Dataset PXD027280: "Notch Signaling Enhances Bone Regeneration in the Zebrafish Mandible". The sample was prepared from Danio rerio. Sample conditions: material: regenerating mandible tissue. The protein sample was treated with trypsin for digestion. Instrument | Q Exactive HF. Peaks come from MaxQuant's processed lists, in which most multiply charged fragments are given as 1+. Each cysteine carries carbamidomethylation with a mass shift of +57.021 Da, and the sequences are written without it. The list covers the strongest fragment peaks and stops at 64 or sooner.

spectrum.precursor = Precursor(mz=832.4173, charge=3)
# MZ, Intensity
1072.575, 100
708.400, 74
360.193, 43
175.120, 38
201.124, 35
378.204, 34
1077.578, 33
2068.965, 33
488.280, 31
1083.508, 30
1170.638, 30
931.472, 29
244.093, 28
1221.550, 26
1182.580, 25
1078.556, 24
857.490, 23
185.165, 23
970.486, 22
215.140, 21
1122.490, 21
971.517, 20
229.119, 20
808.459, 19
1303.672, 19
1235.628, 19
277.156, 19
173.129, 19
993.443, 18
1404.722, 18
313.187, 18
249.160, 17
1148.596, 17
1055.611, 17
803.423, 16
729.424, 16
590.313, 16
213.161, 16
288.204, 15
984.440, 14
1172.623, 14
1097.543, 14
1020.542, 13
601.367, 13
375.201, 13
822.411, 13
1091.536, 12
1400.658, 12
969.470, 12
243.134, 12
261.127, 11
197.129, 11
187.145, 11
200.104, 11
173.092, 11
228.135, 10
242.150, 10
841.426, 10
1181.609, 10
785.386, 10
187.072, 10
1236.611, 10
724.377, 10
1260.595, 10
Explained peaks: y1 +R at 175.120; y3 +AE at 375.201; y4 +L at 488.280; y5 +L at 601.367; y6 +Q at 729.424; y7 +Q at 857.490; y8 +Y at 1020.542; y9 +G at 1077.578; y10 +A at 1148.596; y11 +S at 1235.628; b2 +DQ at 244.093; b7 at 841.426; b8 +Q at 969.470; b9 +Q at 1097.543; b10 +Y at 1260.595; y20-H2O^2 at 1181.609; b12-H2O at 1400.658
Best match: DQYLAHLQQYSAGYQQLLAER
How sure: firm
Modified residues: none; Elemental formula: C111H167N31O35; Mass error: +2.4 ppm; Intensity explained: 23%; Cleavages seen: 14 of 20; Order not fixed by the main ion series: D1-Q2, Y3-L7, A19-E20